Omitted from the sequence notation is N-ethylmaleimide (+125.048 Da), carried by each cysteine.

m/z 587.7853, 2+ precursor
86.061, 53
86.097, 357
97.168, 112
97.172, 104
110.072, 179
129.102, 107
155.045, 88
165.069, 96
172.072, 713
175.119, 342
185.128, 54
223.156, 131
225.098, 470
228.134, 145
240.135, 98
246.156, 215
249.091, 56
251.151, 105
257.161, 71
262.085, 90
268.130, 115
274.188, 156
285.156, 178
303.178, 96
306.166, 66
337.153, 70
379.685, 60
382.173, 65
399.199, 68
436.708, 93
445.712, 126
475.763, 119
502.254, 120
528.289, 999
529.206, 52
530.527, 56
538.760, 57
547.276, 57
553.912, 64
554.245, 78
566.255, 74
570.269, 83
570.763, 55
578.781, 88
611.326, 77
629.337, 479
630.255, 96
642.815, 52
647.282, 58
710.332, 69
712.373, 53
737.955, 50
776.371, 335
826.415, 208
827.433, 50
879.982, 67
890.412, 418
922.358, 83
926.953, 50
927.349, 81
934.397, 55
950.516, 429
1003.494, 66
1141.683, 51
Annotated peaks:
86.097 → imm(L/I)
155.045 → b2-17
172.072 → b2
175.119 → y1
228.134 → int(NL)
249.091 → int(M[Oxidation]T)
257.161 → a3
262.085 → int(NM[Oxidation])
268.130 → b3-17
285.156 → b3
303.178 → y2
306.166 → y5-18^2
379.685 → y6-18^2
382.173 → b4-17
399.199 → b4
436.708 → y7-18^2
445.712 → y7^2
502.254 → y8^2
528.289 → y4
529.206 → b5-17
578.781 → p-18^2
611.326 → y5-18
629.337 → y5
630.255 → b6-17
647.282 → b6
712.373 → y6-64
776.371 → y6
826.415 → y7-64
890.412 → y7
1003.494 → y8
Candidate: GNLNM[Oxidation]TPQQR
P(correct): 99%
PTMs: oxidation on M5 | Elemental formula: C46H79N17O17S | Theoretical neutral mass: 1173.5561 Da | Precursor error: -0.0 ppm | Matched intensity: 61% | Bond coverage: 7 of 9 | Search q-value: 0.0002 | Taxon: Drosophila melanogaster | Observed mass: 1173.556 Da | Order not shown by the fragments: G1-N2, P7-Q8

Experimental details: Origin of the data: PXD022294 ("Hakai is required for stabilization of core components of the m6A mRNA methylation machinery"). The sample analysed here came from Drosophila melanogaster. Sample details: strain: S2R+; material: cells; genotype: control knockdown (lacZ dsRNA). The proteins underwent trypsin digestion. MS/MS on Q Exactive Plus, fragmentation by HCD.